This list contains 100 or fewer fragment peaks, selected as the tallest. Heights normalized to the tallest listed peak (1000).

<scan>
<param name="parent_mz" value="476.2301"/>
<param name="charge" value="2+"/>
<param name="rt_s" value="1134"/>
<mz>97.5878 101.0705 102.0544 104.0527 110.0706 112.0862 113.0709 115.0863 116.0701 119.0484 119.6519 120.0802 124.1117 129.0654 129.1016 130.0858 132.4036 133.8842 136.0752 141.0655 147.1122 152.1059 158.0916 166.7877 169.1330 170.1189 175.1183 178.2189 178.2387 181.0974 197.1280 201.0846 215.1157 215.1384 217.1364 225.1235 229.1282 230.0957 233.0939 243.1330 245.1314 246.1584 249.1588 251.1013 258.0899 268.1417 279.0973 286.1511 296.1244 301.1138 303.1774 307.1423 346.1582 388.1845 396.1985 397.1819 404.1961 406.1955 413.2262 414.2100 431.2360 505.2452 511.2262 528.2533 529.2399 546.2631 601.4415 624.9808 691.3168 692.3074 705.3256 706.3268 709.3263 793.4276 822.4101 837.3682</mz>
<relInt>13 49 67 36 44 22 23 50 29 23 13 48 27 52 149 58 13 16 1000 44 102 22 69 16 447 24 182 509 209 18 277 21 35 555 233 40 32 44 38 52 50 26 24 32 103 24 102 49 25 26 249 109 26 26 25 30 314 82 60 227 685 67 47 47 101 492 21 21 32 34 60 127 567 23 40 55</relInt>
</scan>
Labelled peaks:
y1 +R	175.1183
y2 +A	246.1584
y3 +G	303.1774
y4 +Q	431.2360
y5 +D	546.2631
y6 +Y	709.3263
y7 +L	822.4101
b2 +EL	243.1330
b3 +Y	406.1955
y1-17	158.0916
y2-17	229.1282
y3-17	286.1511
y4-18	413.2262
y4-17	414.2100
y5-18	528.2533
y5-17	529.2399
y6-18	691.3168
y6-18^2	346.1582
b2-18	225.1235
b3-18	388.1845
a1	102.0544
a2	215.1384
internal GA	129.0654
internal YD-28	251.1013
internal YD	279.0973
internal DQG	301.1138
imm. Q	101.0705
imm. R-17	112.0862
imm. Y	136.0752
Assignment: ELYDQGAR - 99%
PTMs: none
Formula: C40H62N12O15
Precursor mass error: -0.1 ppm
Cleavages seen: 7 of 7
Measured neutral mass: 950.446 Da
Order not fixed by the main ion series: none

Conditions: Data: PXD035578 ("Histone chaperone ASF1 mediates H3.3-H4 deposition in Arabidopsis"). The sample is from Arabidopsis thaliana. Sample details: strain: Col-0; method: IP-MS, 140 min gradient, Orbitrap. Protein cleavage by trypsin. Peptide fragmentation: HCD.